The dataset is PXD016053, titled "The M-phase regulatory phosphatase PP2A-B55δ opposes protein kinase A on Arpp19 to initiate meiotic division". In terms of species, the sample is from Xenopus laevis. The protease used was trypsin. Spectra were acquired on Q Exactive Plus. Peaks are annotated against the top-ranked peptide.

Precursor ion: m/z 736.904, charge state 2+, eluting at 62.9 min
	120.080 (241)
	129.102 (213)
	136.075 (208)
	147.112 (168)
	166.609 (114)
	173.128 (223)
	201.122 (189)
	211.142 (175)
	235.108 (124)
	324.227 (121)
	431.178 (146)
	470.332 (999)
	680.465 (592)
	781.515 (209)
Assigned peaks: y_1 +K (147.112), y_4 +PLL (470.332), y_6 +PL (680.465), y_7 +T (781.515), b_2 +LS (201.122), b_4 +DD (431.178), y_1-18 (129.102), a_2 (173.128), int(PL) (211.142), int(LPL) (324.227), imm F (120.080)
Shortlist:
1) LSDDFNTPLPLLK (confidence 99%)
Mods: none; Theoretical neutral mass: 1471.7922 Da; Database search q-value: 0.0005; Protein: Translation initiation factor eIF2B subunit beta (eif2b2.L, A0A1L8F992); Protein positions: 118-130; Organism: Xenopus laevis; Measured neutral mass: 1471.793 Da